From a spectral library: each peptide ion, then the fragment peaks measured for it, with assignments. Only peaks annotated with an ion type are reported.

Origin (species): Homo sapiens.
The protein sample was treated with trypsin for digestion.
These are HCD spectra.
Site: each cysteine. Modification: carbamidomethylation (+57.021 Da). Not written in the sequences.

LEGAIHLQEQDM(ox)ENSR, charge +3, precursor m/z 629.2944
pk 110.071 15 = imm H
pk 215.138 94 = a2
pk 243.133 42 = b2
pk 251.149 14 = int. IH
pk 300.153 7 = b3
pk 376.192 12 = y3
pk 379.207 25 = int. HLQ
pk 492.291 23 = int. IHLQ
pk 505.234 12 = y4
pk 508.249 9 = int. HLQE
pk 588.272 13 = y5-CH4SO
pk 621.337 14 = b6
pk 652.270 18 = y5
pk 669.804 15 = y11-CH4SO++
pk 701.803 35 = y11++
pk 758.342 9 = y12++
pk 767.294 19 = y6
pk 790.374 43 = y14-CH4SO++
pk 813.363 8 = y14-H2O++
pk 813.862 20 = y14-NH3++
pk 822.373 100 = y14++
pk 854.894 16 = y15-CH4SO++
pk 877.889 22 = y15-H2O++
pk 878.389 29 = y15-NH3++
pk 886.895 39 = y15++
pk 895.352 12 = y7
pk 960.395 12 = y8-CH4SO
pk 1024.398 18 = y8
pk 1088.458 17 = y9-CH4SO
pk 1135.434 8 = y9-NH3
pk 1152.456 25 = y9
pk 1201.543 16 = y10-CH4SO
pk 1265.540 22 = y10
ID confidence: 99%

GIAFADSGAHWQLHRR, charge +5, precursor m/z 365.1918
pk 110.071 8 = imm H
pk 120.080 82 = imm F
pk 143.117 100 = a2
pk 171.112 30 = b2
pk 175.118 12 = y1
pk 191.117 64 = int. AF-CO
pk 219.112 18 = int. AF
pk 242.149 46 = b3
pk 344.857 23 = y7+++
pk 368.536 11 = y8+++
pk 387.543 42 = y9+++
pk 416.554 74 = y10+++
pk 448.252 36 = y6++
pk 454.896 41 = y11+++
pk 478.575 19 = y12+++
pk 478.909 21 = y12+++ iso1
pk 516.782 34 = y7++
pk 552.301 10 = y8++
pk 552.802 11 = y8++ iso1
pk 580.812 31 = y9++
pk 624.327 21 = y10++
pk 672.836 26 = y11-H2O++
pk 681.841 20 = y11++
pk 708.355 10 = y12-H2O++
ID confidence: 99%

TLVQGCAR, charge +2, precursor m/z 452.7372
pk 158.092 6 = y1-NH3
pk 175.119 24 = y1
pk 187.144 100 = a2
pk 197.129 4 = b2-H2O
pk 215.139 40 = b2
pk 228.134 5 = int. VQ
pk 446.181 4 = y4-NH3
pk 463.208 36 = y4
pk 574.240 16 = y5-NH3
pk 591.267 60 = y5
pk 673.306 4 = y6-NH3
pk 690.335 83 = y6
ID confidence: 99%